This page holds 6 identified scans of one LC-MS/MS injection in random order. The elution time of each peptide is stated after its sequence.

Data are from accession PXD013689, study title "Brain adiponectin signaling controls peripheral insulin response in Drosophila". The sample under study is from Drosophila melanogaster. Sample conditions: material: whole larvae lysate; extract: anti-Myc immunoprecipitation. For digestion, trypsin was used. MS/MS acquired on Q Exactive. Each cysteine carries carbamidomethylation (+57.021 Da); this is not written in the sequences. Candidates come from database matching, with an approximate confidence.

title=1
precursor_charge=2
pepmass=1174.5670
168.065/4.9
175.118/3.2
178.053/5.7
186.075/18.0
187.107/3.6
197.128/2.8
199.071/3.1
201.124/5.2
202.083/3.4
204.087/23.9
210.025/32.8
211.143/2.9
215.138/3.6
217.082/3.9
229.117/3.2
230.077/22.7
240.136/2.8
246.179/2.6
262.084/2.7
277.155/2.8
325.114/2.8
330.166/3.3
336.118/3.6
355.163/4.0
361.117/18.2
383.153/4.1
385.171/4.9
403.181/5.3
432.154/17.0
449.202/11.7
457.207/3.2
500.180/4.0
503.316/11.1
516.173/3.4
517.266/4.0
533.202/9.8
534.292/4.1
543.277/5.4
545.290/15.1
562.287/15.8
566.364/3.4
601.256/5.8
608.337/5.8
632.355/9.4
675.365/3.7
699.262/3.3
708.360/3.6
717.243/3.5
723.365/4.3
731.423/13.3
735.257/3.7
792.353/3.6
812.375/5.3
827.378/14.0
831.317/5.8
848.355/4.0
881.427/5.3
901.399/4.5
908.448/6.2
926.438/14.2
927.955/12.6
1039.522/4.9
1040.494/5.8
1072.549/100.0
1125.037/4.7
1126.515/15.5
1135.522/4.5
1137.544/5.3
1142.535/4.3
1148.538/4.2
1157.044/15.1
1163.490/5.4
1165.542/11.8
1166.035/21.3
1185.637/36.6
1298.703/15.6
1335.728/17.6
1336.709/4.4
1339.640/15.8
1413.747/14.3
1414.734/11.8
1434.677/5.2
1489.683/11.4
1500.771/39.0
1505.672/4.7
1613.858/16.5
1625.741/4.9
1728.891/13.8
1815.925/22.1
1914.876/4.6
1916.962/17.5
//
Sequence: DNMATSDLSDILPEDVEEKVK
Match confidence: 0.99
Ions assigned:
m/z 246.18: y2
m/z 503.32: y4
m/z 632.36: y5
m/z 731.42: y6
m/z 1072.55: y9
m/z 1185.64: y10
m/z 1298.70: y11
m/z 1413.75: y12
m/z 1500.77: y13
m/z 1613.86: y14
m/z 1728.89: y15
m/z 1815.93: y16
m/z 908.45: y16++
m/z 1916.96: y17
m/z 230.08: b2
m/z 361.12: b3
m/z 432.15: b4
m/z 533.20: b5
m/z 735.26: b7
m/z 848.36: b8
m/z 1163.49: b11
m/z 516.17: b5-NH3
m/z 717.24: b7-H2O
m/z 831.32: b8-NH3
m/z 202.08: a2
m/z 1165.54: prec-H2O++
m/z 1166.04: prec-NH3++
m/z 201.12: internal-LS
m/z 211.14: internal-LP
m/z 229.12: internal-DL
m/z 403.18: internal-SDLS
RT: 130.4 min

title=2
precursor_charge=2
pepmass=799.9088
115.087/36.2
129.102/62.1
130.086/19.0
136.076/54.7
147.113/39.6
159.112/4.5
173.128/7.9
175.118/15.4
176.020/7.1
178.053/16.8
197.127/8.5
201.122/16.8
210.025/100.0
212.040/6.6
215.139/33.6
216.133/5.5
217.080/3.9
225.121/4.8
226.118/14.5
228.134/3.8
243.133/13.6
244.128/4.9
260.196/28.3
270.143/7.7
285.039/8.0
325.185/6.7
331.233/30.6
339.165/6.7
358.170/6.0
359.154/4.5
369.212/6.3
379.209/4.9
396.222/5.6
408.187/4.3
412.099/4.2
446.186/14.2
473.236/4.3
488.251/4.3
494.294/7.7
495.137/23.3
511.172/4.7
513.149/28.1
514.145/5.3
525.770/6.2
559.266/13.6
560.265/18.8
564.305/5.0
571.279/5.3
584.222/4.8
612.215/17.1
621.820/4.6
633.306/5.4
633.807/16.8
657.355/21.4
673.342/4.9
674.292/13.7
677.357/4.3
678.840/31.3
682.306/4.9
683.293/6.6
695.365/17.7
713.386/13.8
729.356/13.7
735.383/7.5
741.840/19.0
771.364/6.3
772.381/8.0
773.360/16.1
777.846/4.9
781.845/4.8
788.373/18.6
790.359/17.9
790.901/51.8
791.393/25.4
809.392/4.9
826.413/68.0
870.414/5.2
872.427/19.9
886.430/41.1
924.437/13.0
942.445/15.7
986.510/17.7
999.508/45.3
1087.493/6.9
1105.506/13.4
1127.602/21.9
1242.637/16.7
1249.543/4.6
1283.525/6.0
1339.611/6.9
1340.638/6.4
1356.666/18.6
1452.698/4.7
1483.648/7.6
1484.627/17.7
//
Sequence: ELNDKLNDYYALK
Match confidence: 0.99
Ions assigned:
m/z 147.11: y1
m/z 260.20: y2
m/z 331.23: y3
m/z 494.29: y4
m/z 657.36: y5
m/z 772.38: y6
m/z 886.43: y7
m/z 999.51: y8
m/z 1127.60: y9
m/z 564.31: y9++
m/z 1242.64: y10
m/z 621.82: y10++
m/z 1356.67: y11
m/z 678.84: y11++
m/z 735.38: y12++
m/z 243.13: b2
m/z 713.39: b6
m/z 942.45: b8
m/z 1105.51: b9
m/z 1339.61: b11
m/z 1452.70: b12
m/z 129.10: y1-H2O
m/z 130.09: y1-NH3
m/z 225.12: b2-H2O
m/z 339.17: b3-H2O
m/z 695.37: b6-H2O
m/z 924.44: b8-H2O
m/z 1087.49: b9-H2O
m/z 215.14: a2
m/z 790.90: prec-H2O++
m/z 791.39: prec-NH3++
m/z 216.13: internal-DK-CO
m/z 228.13: internal-LN
m/z 244.13: internal-DK
m/z 358.17: internal-NDK
m/z 136.08: immonium Y
RT: 96.9 min

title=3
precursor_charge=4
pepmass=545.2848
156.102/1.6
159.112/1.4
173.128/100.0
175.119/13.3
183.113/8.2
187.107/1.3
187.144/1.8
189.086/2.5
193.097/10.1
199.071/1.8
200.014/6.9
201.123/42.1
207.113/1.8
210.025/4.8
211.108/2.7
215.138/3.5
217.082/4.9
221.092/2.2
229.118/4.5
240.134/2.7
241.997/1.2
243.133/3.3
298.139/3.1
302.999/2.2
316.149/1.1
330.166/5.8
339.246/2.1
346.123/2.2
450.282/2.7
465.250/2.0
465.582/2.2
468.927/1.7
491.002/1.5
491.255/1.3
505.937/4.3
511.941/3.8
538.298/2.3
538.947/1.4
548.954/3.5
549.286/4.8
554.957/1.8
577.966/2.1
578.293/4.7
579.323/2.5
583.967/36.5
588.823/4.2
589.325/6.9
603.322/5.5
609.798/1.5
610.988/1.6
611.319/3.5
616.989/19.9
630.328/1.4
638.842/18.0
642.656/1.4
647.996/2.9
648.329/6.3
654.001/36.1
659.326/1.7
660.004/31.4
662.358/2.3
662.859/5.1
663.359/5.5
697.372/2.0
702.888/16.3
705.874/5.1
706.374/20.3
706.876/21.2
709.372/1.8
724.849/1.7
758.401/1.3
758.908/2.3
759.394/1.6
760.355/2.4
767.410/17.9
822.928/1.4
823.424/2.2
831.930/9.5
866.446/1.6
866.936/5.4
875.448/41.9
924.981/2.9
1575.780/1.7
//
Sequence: SLEVSEEKANQRVEEFKR
Match confidence: 0.99
Ions assigned:
m/z 175.12: y1
m/z 450.28: y3
m/z 579.32: y4
m/z 603.32: y9++
m/z 638.84: y10++
m/z 702.89: y11++
m/z 468.93: y11+++
m/z 767.41: y12++
m/z 511.94: y12+++
m/z 831.93: y13++
m/z 554.96: y13+++
m/z 875.45: y14++
m/z 583.97: y14+++
m/z 924.98: y15++
m/z 616.99: y15+++
m/z 660.00: y16+++
m/z 201.12: b2
m/z 330.17: b3
m/z 630.33: y10-NH3++
m/z 758.40: y12-H2O++
m/z 822.93: y13-H2O++
m/z 823.42: y13-NH3++
m/z 866.45: y14-H2O++
m/z 866.94: y14-NH3++
m/z 183.11: b2-H2O
m/z 173.13: a2
m/z 159.11: internal-VS-CO
m/z 187.11: internal-VS
m/z 189.09: internal-SE-CO
m/z 199.07: internal-SE-H2O
m/z 211.11: internal-EV-H2O
m/z 215.14: internal-LE-CO
m/z 217.08: internal-SE
m/z 229.12: internal-EV
m/z 243.13: internal-LE
m/z 298.14: internal-EVS-H2O
m/z 316.15: internal-EVS
m/z 346.12: internal-SEE
m/z 758.91: y12-H2O++ iso1
RT: 105.0 min

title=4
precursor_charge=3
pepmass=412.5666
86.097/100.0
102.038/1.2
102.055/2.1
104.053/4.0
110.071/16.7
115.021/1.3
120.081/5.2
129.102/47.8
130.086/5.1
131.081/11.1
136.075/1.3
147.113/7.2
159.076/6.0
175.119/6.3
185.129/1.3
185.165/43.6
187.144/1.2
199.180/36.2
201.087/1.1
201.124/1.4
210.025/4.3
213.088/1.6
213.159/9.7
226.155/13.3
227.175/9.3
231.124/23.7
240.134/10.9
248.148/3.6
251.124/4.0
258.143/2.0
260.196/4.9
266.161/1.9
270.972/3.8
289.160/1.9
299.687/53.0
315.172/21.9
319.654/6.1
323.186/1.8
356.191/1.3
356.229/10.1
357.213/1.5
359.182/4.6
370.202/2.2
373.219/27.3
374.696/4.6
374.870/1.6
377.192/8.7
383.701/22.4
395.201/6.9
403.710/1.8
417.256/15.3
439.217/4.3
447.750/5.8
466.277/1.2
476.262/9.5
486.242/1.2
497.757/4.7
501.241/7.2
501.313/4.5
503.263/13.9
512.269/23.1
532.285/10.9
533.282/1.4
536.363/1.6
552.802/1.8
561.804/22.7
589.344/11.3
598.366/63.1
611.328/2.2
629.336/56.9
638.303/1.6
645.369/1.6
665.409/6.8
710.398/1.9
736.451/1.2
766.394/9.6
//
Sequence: LVEKHPDGGRK
Match confidence: 0.99
Ions assigned:
m/z 147.11: y1
m/z 417.26: y4
m/z 532.29: y5
m/z 629.34: y6
m/z 315.17: y6++
m/z 766.39: y7
m/z 383.70: y7++
m/z 447.75: y8++
m/z 512.27: y9++
m/z 561.80: y10++
m/z 374.87: y10+++
m/z 213.16: b2
m/z 129.10: y1-H2O
m/z 130.09: y1-NH3
m/z 611.33: y6-H2O
m/z 374.70: y7-H2O++
m/z 503.26: y9-H2O++
m/z 552.80: y10-H2O++
m/z 589.34: b5-H2O
m/z 185.17: a2
m/z 213.09: internal-PD
m/z 240.13: internal-EK-H2O
m/z 258.14: internal-EK
m/z 266.16: internal-KH
m/z 357.21: internal-VEK
m/z 377.19: internal-EKH-H2O
m/z 395.20: internal-EKH
m/z 86.10: immonium L/I
m/z 102.06: immonium E
m/z 110.07: immonium H
RT: 33.5 min

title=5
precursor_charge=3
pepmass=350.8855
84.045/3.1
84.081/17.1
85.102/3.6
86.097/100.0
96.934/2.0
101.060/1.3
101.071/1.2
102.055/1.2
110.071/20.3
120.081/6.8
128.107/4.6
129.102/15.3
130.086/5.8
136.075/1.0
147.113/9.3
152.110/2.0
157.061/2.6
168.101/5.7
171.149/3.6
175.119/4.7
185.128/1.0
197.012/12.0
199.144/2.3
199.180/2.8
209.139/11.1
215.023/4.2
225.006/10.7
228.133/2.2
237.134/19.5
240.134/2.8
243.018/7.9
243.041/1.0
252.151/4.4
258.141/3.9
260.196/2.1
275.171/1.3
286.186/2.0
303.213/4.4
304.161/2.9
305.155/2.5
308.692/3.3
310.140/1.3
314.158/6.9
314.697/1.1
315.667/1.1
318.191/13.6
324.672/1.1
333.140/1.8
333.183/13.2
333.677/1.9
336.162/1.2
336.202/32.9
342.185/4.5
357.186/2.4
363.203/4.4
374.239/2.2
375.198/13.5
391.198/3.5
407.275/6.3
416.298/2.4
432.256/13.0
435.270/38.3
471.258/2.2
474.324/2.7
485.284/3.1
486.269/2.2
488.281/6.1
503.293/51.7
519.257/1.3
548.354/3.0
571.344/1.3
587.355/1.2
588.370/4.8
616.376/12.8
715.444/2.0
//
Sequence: HVVVIAERK
Match confidence: 0.99
Ions assigned:
m/z 147.11: y1
m/z 303.21: y2
m/z 152.11: y2++
m/z 432.26: y3
m/z 503.29: y4
m/z 252.15: y4++
m/z 616.38: y5
m/z 308.69: y5++
m/z 715.44: y6
m/z 237.13: b2
m/z 336.20: b3
m/z 435.27: b4
m/z 548.35: b5
m/z 129.10: y1-H2O
m/z 130.09: y1-NH3
m/z 286.19: y2-NH3
m/z 485.28: y4-H2O
m/z 486.27: y4-NH3
m/z 318.19: b3-H2O
m/z 209.14: a2
m/z 407.28: a4
m/z 171.15: internal-VV-CO
m/z 185.13: internal-IA
m/z 199.14: internal-VV
m/z 357.19: internal-AER
m/z 84.05: immonium E-H2O
m/z 84.08: immonium K-NH3
m/z 86.10: immonium L/I
m/z 102.06: immonium E
m/z 110.07: immonium H
RT: 53.9 min

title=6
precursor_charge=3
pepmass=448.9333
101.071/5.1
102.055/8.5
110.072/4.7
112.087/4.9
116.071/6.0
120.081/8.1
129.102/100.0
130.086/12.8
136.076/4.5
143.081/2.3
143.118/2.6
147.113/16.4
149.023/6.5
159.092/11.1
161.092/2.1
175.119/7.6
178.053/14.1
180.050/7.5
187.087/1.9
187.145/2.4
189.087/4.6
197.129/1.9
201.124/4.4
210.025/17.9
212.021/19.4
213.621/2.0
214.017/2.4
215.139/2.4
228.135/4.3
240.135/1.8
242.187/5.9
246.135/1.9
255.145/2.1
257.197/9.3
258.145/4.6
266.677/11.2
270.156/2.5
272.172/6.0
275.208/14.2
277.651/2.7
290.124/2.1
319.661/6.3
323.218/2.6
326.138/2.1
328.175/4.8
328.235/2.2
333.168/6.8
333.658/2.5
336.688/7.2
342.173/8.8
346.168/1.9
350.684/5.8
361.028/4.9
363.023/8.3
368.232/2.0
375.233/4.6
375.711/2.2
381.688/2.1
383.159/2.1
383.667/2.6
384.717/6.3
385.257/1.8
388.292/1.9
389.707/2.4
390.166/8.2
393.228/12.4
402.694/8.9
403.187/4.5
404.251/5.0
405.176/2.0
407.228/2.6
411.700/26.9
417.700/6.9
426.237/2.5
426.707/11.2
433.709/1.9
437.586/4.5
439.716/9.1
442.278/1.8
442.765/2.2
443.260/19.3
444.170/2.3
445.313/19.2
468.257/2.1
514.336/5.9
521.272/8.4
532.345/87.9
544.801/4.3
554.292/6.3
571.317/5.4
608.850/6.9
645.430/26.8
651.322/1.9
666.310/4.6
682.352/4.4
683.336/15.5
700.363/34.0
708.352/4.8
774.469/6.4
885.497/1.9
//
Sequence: KKADQEISGLKK
Match confidence: 0.99
Ions assigned:
m/z 147.11: y1
m/z 275.21: y2
m/z 388.29: y3
m/z 445.31: y4
m/z 532.35: y5
m/z 266.68: y5++
m/z 645.43: y6
m/z 323.22: y6++
m/z 774.47: y7
m/z 544.80: y10++
m/z 608.85: y11++
m/z 257.20: b2
m/z 129.10: b2++
m/z 328.24: b3
m/z 443.26: b4
m/z 571.32: b5
m/z 700.36: b6
m/z 350.68: b6++
m/z 407.23: b7++
m/z 130.09: y1-NH3
m/z 514.34: y5-H2O
m/z 885.50: y8-NH3
m/z 442.77: y8-H2O++
m/z 426.24: b4-NH3
m/z 213.62: b4-NH3++
m/z 554.29: b5-NH3
m/z 277.65: b5-NH3++
m/z 682.35: b6-H2O
m/z 683.34: b6-NH3
m/z 342.17: b6-NH3++
m/z 201.12: internal-IS
m/z 240.14: internal-ISG-H2O
m/z 242.19: internal-LK
m/z 258.15: internal-ISG
m/z 444.17: internal-ADQE
m/z 101.07: immonium Q
m/z 102.06: immonium E
RT: 66.7 min